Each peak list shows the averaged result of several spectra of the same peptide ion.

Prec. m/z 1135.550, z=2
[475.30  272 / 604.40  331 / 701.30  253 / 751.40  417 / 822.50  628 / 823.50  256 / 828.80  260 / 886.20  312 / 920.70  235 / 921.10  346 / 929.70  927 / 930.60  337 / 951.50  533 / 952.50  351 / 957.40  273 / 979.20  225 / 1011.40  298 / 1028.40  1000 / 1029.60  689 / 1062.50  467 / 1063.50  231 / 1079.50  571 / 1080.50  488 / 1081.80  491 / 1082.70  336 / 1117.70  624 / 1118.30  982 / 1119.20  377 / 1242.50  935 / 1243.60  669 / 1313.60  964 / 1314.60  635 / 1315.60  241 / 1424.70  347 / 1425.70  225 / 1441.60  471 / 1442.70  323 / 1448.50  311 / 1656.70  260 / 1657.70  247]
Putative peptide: Q(-17.03)TTVSNSQQAYQEAFEISKK
Probability correct: 0.99
Other contenders: none found
PTMs: cyclisation to pyroglutamate on Q1
Elemental formula: C98H152N26O36
Monoisotopic mass: 2269.0863 Da
Cleavages seen: 14 of 19
Organism: Rattus norvegicus
Order not shown by the fragments: Q1-T3, I17-K20
Marked peaks:
mz,ion
475.30,y4
604.40,y5
751.40,y6
822.50,y7
951.50,y8
1079.50,y9
1242.50,y10
1313.60,y11
1441.60,y12
1656.70,y14
828.80,y14^2+
886.20,y15^2+
929.70,y16^2+
979.20,y17^2+
701.30,b7
957.40,b9
1028.40,b10
1448.50,b13
1011.40,b10-NH3
1062.50,b19^2+ or y9-NH3
823.50,y7 M+1
952.50,y8 M+1
1029.60,b10 M+1
1080.50,y9 M+1
1243.60,y10 M+1
1314.60,y11 M+1
1442.70,y12 M+1
1657.70,y14 M+1

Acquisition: Taxonomy: Rattus norvegicus. Fragmentation: CID. Expect fragment mass errors of up to 0.5 m/z.